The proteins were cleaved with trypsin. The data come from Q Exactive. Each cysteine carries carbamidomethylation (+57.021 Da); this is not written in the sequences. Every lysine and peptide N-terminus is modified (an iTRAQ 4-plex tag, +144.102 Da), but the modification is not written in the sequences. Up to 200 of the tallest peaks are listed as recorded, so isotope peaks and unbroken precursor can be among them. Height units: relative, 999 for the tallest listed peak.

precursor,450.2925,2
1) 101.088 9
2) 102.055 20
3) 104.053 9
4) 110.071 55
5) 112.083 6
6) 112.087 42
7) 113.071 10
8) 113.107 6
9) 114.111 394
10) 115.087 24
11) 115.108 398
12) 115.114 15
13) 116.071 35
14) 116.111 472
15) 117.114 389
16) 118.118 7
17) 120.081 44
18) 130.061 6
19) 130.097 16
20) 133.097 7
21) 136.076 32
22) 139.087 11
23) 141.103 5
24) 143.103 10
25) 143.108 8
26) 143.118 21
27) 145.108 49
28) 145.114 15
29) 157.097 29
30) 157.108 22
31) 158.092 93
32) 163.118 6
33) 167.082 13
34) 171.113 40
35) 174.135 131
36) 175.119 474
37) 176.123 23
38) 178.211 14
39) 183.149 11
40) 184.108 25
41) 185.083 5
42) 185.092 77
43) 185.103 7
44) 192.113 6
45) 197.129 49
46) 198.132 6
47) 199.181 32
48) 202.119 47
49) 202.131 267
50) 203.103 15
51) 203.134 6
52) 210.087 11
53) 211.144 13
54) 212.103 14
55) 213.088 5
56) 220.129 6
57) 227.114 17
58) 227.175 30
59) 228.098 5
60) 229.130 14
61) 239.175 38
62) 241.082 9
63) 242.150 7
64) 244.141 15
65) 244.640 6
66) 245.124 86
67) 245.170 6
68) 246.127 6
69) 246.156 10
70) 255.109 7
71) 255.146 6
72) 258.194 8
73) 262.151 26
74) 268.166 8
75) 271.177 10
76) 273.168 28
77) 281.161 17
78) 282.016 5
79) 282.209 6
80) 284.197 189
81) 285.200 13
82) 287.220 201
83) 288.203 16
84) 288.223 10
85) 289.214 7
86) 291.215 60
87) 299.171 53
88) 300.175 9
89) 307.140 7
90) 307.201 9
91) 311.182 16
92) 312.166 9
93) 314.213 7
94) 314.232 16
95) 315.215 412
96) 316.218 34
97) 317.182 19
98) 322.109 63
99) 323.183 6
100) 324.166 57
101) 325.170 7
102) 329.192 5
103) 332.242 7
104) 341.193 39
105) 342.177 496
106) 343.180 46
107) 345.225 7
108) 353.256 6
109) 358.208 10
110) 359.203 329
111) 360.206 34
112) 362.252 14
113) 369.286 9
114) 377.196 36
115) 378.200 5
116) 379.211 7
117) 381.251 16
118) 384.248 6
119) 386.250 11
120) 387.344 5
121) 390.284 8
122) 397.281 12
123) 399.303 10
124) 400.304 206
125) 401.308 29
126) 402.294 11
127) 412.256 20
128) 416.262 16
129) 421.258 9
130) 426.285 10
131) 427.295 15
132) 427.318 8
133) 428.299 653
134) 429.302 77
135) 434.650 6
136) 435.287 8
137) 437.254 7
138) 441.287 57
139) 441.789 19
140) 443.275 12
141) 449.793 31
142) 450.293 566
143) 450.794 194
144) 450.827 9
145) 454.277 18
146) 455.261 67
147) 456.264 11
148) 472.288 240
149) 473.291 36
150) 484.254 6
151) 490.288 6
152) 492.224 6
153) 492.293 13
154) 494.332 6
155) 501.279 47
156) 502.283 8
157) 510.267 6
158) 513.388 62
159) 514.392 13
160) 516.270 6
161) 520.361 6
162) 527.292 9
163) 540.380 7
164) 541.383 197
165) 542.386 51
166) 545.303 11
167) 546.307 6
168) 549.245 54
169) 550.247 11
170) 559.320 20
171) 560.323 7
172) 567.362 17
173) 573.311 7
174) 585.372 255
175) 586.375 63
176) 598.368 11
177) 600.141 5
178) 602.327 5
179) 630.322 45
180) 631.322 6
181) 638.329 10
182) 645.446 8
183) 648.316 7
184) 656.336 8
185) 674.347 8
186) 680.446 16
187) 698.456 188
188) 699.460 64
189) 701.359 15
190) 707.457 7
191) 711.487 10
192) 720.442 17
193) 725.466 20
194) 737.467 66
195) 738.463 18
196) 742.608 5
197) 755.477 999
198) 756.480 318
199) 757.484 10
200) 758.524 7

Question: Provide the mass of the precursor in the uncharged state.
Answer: Using (m/z − 1.00728) × 2, the mass is 898.570 Da.

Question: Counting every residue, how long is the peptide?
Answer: Length: 7 residues.

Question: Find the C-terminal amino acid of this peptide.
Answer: R = arginine.

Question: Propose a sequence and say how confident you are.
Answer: GLLLPSR, probability 99%

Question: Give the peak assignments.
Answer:
112.087  immonium R-NH3
114.111  reporter
115.108  reporter
115.114  reporter
116.111  reporter
117.114  reporter
118.118  reporter isotope
145.108  tag ion
157.097  internal PS-CO
157.108  y1-H2O
158.092  y1-NH3
167.082  internal PS-H2O
174.135  a1
175.119  y1
176.123  y1 isotope
183.149  internal LP-CO
185.092  internal PS
199.181  internal LL-CO
202.131  b1
203.134  b1 isotope
211.144  internal LP
227.175  internal LL
244.141  y2-H2O
245.124  y2-NH3
246.127  y2-NH3 isotope
262.151  y2
287.220  a2
288.223  a2 isotope
315.215  b2
316.218  b2 isotope
341.193  y3-H2O
342.177  y3-NH3
343.180  y3-NH3 isotope
359.203  y3
360.206  y3 isotope
400.304  a3
401.308  a3 isotope
428.299  b3
429.302  b3 isotope
441.287  precursor-H2O++
441.789  precursor-H2O++ isotope
450.293  precursor++
450.794  precursor++ isotope
454.277  y4-H2O
455.261  y4-NH3
456.264  y4-NH3 isotope
472.288  y4
473.291  y4 isotope
513.388  a4
514.392  a4 isotope
541.383  b4
542.386  b4 isotope
567.362  y5-H2O
585.372  y5
586.375  y5 isotope
680.446  y6-H2O
698.456  y6
699.460  y6 isotope
707.457  b6-H2O
725.466  b6

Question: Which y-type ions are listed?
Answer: y1, y2, y3, y4, y5 and y6.

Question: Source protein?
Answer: Tubulin-specific chaperone D (Tbcd, Q8BYA0), residues 432 to 438; the same sequence is also encoded elsewhere (other genes: 1).

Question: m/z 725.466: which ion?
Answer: Peak at m/z 725.466, assigned b6: the first 6 residues (GLLLPS), charge 1+.

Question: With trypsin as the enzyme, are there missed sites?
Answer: None.